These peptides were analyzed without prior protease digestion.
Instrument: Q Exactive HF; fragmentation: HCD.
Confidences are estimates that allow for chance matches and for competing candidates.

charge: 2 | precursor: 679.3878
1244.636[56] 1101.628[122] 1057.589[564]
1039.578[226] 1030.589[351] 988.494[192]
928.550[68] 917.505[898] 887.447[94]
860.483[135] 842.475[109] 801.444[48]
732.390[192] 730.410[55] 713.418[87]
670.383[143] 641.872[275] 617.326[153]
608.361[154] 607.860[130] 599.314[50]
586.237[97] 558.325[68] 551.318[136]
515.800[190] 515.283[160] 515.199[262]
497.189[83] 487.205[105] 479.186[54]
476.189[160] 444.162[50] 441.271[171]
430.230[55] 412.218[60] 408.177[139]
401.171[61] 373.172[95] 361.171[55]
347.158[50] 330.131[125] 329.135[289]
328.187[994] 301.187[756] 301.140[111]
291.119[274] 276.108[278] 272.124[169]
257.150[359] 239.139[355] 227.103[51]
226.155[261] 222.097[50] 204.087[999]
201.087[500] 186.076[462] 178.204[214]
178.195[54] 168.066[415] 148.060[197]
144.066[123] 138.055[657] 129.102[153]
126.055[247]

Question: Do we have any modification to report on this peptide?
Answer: Reportable modification: yes; acetylation on the N-terminus.

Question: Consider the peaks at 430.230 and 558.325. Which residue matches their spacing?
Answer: The gap comes to 128.095. The residue that fits is lysine (K), residue mass 128.095.

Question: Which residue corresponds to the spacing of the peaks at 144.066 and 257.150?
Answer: The interval measures 113.084 and matches leucine or isoleucine (L/I), residue mass 113.084.

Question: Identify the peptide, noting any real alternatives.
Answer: [Acetyl]-TIAIGKSSKEPKG
Estimated probability: 0.99

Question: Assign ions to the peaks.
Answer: 301.187 y3 +PKG, 430.230 y4 +E, 558.325 y5 +K, 732.390 y7 +SS, 860.483 y8 +K, 917.505 y9 +G, 1030.589 y10 +I, 515.800 y10++, 1101.628 y11 +A, 551.318 y11++, 607.860 y12++ +I, 144.066 b1 +[Acetyl]-T, 257.150 b2 +I, 328.187 b3 +A, 441.271 b4 +I, 713.418 b7 +GKS, 928.550 b9 +SK, 1057.589 b10 +E, 641.872 b12++ +PK, 412.218 y4-H2O, 842.475 y8-H2O, 239.139 b2-H2O, 1039.578 b10-H2O, 670.383 prec-H2O++, 226.155 internal PK, 227.103 internal EP, 608.361 y12++ M+1
Another precursor seems to contribute: EAAVTSDAVPAAEK (2+, m/z 679.84): 201.087 b2, 272.124 b3, 515.283 y5, 887.447 y9, 988.494 y10